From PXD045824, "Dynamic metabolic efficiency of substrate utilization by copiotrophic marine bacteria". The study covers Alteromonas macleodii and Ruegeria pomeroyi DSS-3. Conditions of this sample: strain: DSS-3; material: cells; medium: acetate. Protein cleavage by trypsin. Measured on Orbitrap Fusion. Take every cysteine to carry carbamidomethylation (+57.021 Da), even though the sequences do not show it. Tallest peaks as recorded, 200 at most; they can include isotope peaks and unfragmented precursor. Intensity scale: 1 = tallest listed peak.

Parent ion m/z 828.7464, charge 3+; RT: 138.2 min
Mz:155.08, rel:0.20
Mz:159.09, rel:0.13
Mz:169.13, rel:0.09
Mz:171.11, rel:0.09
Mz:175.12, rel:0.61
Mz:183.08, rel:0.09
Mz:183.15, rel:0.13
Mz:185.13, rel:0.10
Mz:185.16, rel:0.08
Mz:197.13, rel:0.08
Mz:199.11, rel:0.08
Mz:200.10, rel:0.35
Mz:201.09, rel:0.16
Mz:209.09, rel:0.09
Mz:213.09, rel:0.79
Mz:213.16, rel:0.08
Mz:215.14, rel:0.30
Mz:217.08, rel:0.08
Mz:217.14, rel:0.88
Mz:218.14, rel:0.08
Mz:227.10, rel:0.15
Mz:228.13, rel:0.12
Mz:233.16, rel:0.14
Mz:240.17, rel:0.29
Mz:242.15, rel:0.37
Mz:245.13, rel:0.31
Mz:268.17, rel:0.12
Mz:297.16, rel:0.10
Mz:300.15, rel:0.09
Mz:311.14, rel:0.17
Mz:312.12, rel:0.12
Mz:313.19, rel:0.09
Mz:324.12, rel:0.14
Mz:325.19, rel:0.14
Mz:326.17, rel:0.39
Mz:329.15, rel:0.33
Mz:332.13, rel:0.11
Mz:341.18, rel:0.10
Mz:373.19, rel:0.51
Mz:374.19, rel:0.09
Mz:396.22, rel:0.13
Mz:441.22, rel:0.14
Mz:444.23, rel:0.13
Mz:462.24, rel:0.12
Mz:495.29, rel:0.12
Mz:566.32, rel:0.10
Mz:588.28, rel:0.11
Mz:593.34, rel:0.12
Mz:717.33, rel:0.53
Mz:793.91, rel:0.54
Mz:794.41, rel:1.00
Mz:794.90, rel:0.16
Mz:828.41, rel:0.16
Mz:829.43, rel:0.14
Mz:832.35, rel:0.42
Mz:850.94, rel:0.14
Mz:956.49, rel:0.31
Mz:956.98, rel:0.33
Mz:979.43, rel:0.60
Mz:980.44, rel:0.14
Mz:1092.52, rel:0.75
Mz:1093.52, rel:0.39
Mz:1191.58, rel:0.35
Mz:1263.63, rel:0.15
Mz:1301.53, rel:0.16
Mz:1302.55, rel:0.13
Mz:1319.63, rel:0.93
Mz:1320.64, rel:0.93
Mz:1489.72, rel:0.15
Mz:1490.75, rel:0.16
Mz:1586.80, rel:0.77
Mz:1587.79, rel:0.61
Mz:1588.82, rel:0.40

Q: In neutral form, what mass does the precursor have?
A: Subtract 1.00728 from the m/z and multiply the result by 3: 2483.217 Da.

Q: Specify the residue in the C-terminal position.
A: Arginine, R.

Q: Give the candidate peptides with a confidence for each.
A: {"MLQAEPDLPGIGAVIFDEFHER": "99%"}

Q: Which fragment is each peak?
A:
* 155.08 = int PG
* 171.11 = int GI
* 175.12 = y1
* 183.08 = int AE-H2O
* 185.16 = int VI-CO
* 199.11 = int EP-CO
* 200.10 = int QA
* 201.09 = int AE
* 209.09 = int EP-H2O
* 213.09 = int PD
* 213.16 = int VI
* 217.14 = a2
* 218.14 = a2 isotope
* 227.10 = int EP
* 228.13 = int GIG
* 242.15 = int LQ
* 245.13 = b2
* 268.17 = int LPG
* 311.14 = int QAE-H2O
* 313.19 = int LQA
* 325.19 = int PGIG
* 326.17 = int PDL
* 329.15 = int QAE
* 373.19 = b3
* 374.19 = b3 isotope
* 396.22 = int PGIGA
* 441.22 = y3
* 444.23 = b4
* 495.29 = int PGIGAV
* 588.28 = y4
* 717.33 = y5
* 793.91 = y14²⁺
* 794.41 = y14²⁺ isotope
* 832.35 = y6
* 956.49 = y17²⁺
* 979.43 = y7
* 980.44 = y7 isotope
* 1092.52 = y8
* 1093.52 = y8 isotope
* 1191.58 = y9
* 1319.63 = y11
* 1320.64 = y11 isotope
* 1489.72 = y13
* 1586.80 = y14

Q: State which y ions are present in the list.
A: y1, y3, y4, y5, y6, y7, y8, y9, y11, y13, y14 and y17.